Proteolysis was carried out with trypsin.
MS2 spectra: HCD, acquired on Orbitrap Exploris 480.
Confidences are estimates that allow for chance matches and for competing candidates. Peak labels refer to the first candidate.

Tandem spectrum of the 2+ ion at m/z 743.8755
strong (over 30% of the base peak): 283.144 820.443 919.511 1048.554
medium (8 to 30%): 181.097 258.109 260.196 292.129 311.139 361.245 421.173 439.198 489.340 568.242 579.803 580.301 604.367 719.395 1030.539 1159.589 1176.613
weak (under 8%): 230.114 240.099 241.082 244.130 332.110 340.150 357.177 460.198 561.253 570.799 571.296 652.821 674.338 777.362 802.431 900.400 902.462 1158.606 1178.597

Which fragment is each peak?
260.20,y2+
361.25,y3+
489.34,y4+
604.37,y5+
719.40,y6+
820.44,y7+
919.51,y8+
1048.55,y9+
1176.61,y10+
311.14,b2+
439.20,b3+
568.24,b4+
802.43,y7-H2O+
1030.54,y9-H2O+
1158.61,y10-H2O+
1159.59,y10-NH3+
579.80,y10-H2O++
580.30,y10-NH3++
283.14,a2+
230.11,internal-QE-CO
240.10,internal-QE-H2O
244.13,internal-DK
258.11,internal-QE
292.13,internal-YQ
332.11,internal-TDD
357.18,internal-QEV
421.17,internal-YQE

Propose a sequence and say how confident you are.
FYQEVTDDKTLK - 99%

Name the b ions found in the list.
b2, b3 and b4.

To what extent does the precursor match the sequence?
The theoretical value, m/z 743.8748, yields a relative error of +0.9 ppm.

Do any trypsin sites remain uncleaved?
1 skipped, after K9.